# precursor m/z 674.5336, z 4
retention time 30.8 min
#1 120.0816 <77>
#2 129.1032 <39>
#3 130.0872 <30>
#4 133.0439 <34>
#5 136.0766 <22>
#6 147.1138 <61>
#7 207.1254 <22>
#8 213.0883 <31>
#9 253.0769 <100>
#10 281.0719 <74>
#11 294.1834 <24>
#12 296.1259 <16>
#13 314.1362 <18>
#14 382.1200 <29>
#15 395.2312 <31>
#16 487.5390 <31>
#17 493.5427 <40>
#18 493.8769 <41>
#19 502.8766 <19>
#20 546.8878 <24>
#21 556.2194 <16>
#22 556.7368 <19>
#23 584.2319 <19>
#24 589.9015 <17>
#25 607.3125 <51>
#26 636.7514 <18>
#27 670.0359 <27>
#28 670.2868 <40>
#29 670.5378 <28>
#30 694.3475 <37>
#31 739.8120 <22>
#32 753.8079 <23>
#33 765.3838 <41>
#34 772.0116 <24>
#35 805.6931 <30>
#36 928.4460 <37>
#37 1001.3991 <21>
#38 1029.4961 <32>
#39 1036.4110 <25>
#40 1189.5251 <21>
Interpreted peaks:
120.08 → immonium F
129.10 → y1-H2O
130.09 → y1-NH3
133.04 → immonium C(cam)
136.08 → immonium Y
147.11 → y1
213.09 → int(PD)
253.08 → a2
281.07 → b2
294.18 → y2
296.13 → int(PDT-H2O)
314.14 → int(PDT)
382.12 → b3
395.23 → y3
502.88 → b12 3+
556.22 → b13 3+
556.74 → b9 2+
589.90 → b14 3+
607.31 → y5
636.75 → b10 2+
670.04 → parent-H2O 4+
670.29 → parent-NH3 4+
670.54 → parent-NH3 4+ isotope
694.35 → y6
753.81 → b12 2+
765.38 → y7
772.01 → y19 3+
805.69 → y20 3+
928.45 → y8
1001.40 → b16 2+
1029.50 → y9
1036.41 → b17-NH3 2+
1189.53 → y10
Putative peptide: C[Pyro-carbamidomethyl]HTGERPYQC[Carbamidomethyl]PHC[Carbamidomethyl]TYASPDTFK
Match probability: 0.75
Next best: none close
Observed mass: 2694.105 Da

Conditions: Species sampled: Trichoplusia ni. The sample: strain: High Five cells; material: purified recombinant human UBR4/KCMF1/CALM1 complex with copurified insect proteins; extract: HisTrap affinity and size-exclusion purification. The enzyme used for digestion was trypsin. MS instrument: Orbitrap Exploris 480 | fragmentation: HCD.